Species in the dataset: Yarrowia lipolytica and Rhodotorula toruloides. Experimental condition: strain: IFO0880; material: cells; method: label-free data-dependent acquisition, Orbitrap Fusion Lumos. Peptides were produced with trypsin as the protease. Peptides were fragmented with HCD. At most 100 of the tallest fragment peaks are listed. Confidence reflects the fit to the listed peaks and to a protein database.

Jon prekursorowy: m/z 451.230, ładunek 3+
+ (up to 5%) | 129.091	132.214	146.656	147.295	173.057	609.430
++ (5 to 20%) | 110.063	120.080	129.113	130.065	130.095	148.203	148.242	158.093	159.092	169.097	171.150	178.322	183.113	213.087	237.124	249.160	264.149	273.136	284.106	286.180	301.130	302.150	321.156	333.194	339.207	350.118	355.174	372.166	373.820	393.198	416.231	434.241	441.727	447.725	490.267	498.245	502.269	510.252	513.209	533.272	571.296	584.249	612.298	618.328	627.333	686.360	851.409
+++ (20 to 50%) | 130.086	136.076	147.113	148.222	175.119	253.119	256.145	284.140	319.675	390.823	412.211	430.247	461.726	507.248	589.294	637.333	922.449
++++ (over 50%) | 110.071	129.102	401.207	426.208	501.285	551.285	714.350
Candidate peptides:
#1 [Gln->pyro-Glu]-QVKPDYHAPWK [99%]
Mods: cyclisation to pyroglutamate on the N-terminus | Monoisotopic mass: 1350.6721 Da | Explained intensity: 67% | Cleavages seen: 8 of 10 | Residues whose order the peaks leave open: Q1-V2, P4-D5
Ion assignments:
- 147.113: y1 +K
- 333.194: y2 +W
- 430.247: y3 +P
- 501.285: y4 +A
- 319.675: y5^2+ +H
- 401.207: y6^2+ +Y
- 507.248: y8^2+ +PD
- 571.296: y9^2+ +K
- 339.207: b3 +[Gln->pyro-Glu]-QVK
- 551.285: b5 +PD
- 714.350: b6 +Y
- 851.409: b7 +H
- 426.208: b7^2+
- 922.449: b8 +A
- 461.726: b8^2+
- 510.252: b9^2+ +P
- 129.102: y1-H2O
- 130.086: y1-NH3
- 498.245: y8-H2O^2+
- 533.272: b5-H2O
- 183.113: a2
- 169.097: int AP
- 213.087: int PD
- 256.145: int PW-CO
- 273.136: int YH-CO
- 284.140: int PW
- 301.130: int YH
- 372.166: int YHA
- 513.209: int PDYH
- 584.249: int PDYHA
- 110.071: imm H
- 136.076: imm Y
- 159.092: imm W